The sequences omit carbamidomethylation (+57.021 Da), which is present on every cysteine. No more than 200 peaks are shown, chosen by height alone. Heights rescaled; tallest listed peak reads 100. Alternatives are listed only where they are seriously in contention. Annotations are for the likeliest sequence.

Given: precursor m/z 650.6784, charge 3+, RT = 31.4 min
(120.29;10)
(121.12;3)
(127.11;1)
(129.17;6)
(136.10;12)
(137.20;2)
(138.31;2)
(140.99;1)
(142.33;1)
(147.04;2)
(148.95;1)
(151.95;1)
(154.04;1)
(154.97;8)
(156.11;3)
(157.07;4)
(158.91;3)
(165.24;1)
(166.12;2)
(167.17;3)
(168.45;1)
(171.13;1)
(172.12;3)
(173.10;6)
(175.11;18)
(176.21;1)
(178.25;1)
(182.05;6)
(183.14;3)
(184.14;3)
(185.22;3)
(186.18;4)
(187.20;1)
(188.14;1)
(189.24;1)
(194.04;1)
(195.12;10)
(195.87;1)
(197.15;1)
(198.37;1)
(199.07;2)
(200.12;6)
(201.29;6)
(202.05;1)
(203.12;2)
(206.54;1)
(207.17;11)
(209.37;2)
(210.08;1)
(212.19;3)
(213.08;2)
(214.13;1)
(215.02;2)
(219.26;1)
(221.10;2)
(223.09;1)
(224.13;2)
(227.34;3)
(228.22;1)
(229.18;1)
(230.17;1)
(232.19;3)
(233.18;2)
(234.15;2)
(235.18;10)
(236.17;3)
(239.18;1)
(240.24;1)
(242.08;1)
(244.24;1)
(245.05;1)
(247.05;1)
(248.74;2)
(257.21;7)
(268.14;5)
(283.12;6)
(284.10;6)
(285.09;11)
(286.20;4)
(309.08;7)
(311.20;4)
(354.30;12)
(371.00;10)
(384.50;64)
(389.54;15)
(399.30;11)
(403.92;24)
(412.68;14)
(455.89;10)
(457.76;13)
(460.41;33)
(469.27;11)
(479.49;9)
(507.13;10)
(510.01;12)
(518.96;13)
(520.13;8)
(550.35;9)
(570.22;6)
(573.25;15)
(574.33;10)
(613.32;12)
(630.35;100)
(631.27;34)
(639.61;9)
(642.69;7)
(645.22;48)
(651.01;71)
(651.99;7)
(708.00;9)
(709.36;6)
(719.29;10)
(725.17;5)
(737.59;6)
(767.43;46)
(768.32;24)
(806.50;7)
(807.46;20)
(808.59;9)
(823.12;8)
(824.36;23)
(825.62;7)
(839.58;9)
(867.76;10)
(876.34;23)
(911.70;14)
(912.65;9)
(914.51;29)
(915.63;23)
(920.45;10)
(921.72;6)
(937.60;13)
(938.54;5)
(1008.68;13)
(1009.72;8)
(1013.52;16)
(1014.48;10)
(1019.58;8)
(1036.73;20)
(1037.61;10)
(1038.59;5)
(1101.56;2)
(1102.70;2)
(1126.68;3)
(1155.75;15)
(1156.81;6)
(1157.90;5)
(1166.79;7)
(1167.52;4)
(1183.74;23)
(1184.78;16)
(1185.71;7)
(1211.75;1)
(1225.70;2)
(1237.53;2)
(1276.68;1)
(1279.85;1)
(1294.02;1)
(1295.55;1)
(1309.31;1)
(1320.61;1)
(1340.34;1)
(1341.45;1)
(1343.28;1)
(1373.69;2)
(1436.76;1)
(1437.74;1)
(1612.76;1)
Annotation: y1 +R 175.11, y2 +G 232.19, y3^2+ +H 185.22, y5 +GF 573.25, y6 +G 630.35, y7 +H 767.43, y7^2+ 384.50, y8 +F 914.51, y8^2+ 457.76, y9 +V 1013.52, y9^2+ 507.13, y10 +I 1126.68, y13^2+ +PNV 719.29, y15^2+ +GR 825.62, y16^2+ +T 876.34, y17^2+ +A 911.70, b2 +QA 200.12, b8 824.36, b8^2+ 412.68, b9 +I 937.60, b9^2+ 469.27, b10 +V 1036.73, b10^2+ 518.96, b11 +F 1183.74, b2-H2O 182.05, b3-H2O 283.12, b8-H2O 806.50, b8-NH3 807.46, b10-NH3 1019.58, b10-H2O^2+ 510.01, a2 172.12, b9-H2O^2+ or b13^3+ 460.41, y6-NH3 or y11^2+ 613.32, y6 M+1 631.27, y7 M+1 768.32, b8-NH3 M+1 808.59, b9 M+1 938.54, y9 M+1 1014.48, b10 M+1 1037.61, b11 M+1 1184.78
Call: QATGRPNVIVFHGGFHGR
Confidence: 99%
Modifications: none
Mass error: +0.1 ppm
Bonds covered: 13 of 17
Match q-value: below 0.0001
Protein match: (S)-3-amino-2-methylpropionate transaminase (MSMEI_2427, I7FBL3)
Protein positions: 112-129
Measured neutral mass: 1949.013 Da
Residues the ladder does not order: G4-R5, P6-V8, G14-F15

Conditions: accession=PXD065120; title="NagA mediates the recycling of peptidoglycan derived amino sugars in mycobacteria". Taxon: Mycolicibacterium smegmatis. The sample: material: whole cells; medium: Middlebrook 7H9; time: mid-exponential phase (OD600 0.8); genotype: wild type. Enzyme: trypsin. These spectra were measured on Orbitrap Fusion. Fragment tolerance: 0.5 m/z.